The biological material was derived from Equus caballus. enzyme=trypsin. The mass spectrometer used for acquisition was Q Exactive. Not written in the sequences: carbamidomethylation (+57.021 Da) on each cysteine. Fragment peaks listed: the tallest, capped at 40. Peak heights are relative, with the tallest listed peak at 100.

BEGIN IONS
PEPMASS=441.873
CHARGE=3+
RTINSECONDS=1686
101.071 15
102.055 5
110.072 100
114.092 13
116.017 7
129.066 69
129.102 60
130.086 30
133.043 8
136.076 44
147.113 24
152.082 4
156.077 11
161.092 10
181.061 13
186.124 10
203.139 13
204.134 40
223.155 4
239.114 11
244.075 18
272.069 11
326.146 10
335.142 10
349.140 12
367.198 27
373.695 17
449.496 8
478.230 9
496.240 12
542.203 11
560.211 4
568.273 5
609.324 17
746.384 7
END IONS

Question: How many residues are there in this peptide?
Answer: 11 amino acid residues.

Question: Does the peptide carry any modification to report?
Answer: Modifications to report: none.

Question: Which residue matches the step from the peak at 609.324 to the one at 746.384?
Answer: The gap amounts to 137.060; the matching residue is histidine (H) at residue mass 137.059.

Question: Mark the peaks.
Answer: 147.113 = y1, 204.134 = y2, 367.198 = y3, 496.240 = y4, 609.324 = y5, 746.384 = y6, 373.695 = y6 2+, 129.102 = y1-H2O, 130.086 = y1-NH3, 186.124 = y2-H2O, 478.230 = y4-H2O, 272.069 = b2-NH3, 560.211 = b5-H2O, 349.140 = b6-H2O 2+, 101.071 = a1, 239.114 = int. TH, 326.146 = int. STH, 102.055 = imm. E, 110.072 = imm. H, 133.043 = imm. C(cam), 136.076 = imm. Y

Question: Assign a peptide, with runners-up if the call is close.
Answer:
* QCTSTHLEYGK 0.99

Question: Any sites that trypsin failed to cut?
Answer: It has none.